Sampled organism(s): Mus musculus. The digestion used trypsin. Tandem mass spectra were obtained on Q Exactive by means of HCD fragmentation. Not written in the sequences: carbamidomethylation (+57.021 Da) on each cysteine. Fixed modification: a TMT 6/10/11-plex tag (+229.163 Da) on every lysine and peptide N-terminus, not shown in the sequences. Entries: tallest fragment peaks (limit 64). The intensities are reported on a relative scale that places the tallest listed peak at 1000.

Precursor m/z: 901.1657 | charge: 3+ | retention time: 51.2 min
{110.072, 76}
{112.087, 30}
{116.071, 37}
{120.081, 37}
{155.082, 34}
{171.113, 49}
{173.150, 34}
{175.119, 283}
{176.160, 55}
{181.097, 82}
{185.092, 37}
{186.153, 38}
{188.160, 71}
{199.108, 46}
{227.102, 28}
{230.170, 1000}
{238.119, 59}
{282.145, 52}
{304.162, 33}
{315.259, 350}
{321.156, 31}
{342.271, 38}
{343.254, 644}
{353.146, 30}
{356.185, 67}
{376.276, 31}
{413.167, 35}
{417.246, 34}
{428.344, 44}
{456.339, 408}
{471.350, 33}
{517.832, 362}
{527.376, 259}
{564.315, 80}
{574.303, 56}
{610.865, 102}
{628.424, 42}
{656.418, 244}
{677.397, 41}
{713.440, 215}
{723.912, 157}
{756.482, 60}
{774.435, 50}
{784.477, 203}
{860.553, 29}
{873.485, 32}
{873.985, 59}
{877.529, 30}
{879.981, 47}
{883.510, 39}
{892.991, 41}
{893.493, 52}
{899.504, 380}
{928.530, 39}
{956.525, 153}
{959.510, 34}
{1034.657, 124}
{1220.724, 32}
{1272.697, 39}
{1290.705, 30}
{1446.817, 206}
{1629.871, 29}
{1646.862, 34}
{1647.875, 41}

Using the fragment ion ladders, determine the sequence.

Precursor (3+) at m/z 901.1657: neutral mass 2700.475 Da.

The y ions, taken from the C-terminus, build up from water plus a proton (19.018):
y1 175.119: +156.101 = R
y2 304.162: +129.043 = E
y3 417.246: +113.084 = L/I
y4 564.315: +147.069 = F
y5 677.397: +113.082 = L/I
y6 1034.657: +357.260 = K(+229.16)
y? 1220.724: +186.067 = a gap that may be W, or A + D, or E + G (this step gives no order)
y? 1446.817: +226.093 = a gap that may be E + P (this step gives no order)
Remainder from the last y ion to MH+: 1254.67 = an open gap

b series, read from the N-terminus, starting from a proton (1.007):
b1 343.254: +342.247 = L/I with the terminal +229.16
b2 456.339: +113.085 = L/I
b3 527.376: +71.037 = A
b4 656.418: +129.042 = E
b5 713.440: +57.022 = G
b6 784.477: +71.037 = A
b7 899.504: +115.027 = possibly D
b8 956.525: +57.021 = G

The complement of y 1446.817 lies 299.15 from b 956.525: a gap that may be L/I + W (this step gives no order)

Partial sequence: LLAEGA[115.027 Da]G[299.15 Da][226.093 Da][186.067 Da]KLFLER. L stands for leucine or isoleucine, which have the same mass.

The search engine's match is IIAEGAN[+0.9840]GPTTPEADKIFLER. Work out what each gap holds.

115.027: N[+0.9840], 115.027 by calculation
299.15: PTT, 299.148 by calculation
226.093: PE, 226.095 by calculation
186.067: AD, 186.064 by calculation
Its calculated mass is 2700.474 Da, and the precursor gives 2700.475.

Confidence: 0.99
Identified fragments:
112.087 → imm R-NH3
120.081 → imm F
155.082 → int. GP
171.113 → int. PT-CO
175.119 → y(1)
181.097 → int. PT-H2O
199.108 → int. PT
227.102 → int. PE
230.170 → cleaved tag
304.162 → y(2)
315.259 → a(1)
343.254 → b(1)
413.167 → int. PEAD
417.246 → y(3)
428.344 → a(2)
456.339 → b(2)
471.350 → int. KI
517.832 → y(6)^2
527.376 → b(3)
564.315 → y(4)
610.865 → y(8)^2
628.424 → a(4)
656.418 → b(4)
677.397 → y(5)
713.440 → b(5)
723.912 → y(10)^2
756.482 → a(6)
774.435 → y(11)^2
784.477 → b(6)
873.485 → y(13)^2
873.985 → y(13)^2 13C
883.510 → int. PEADKI
892.991 → y(14)-H2O^2
893.493 → y(14)-H2O^2 13C
899.504 → b(7)
928.530 → a(8)
956.525 → b(8)
959.510 → y(15)^2
1034.657 → y(6)
1220.724 → y(8)
1446.817 → y(10)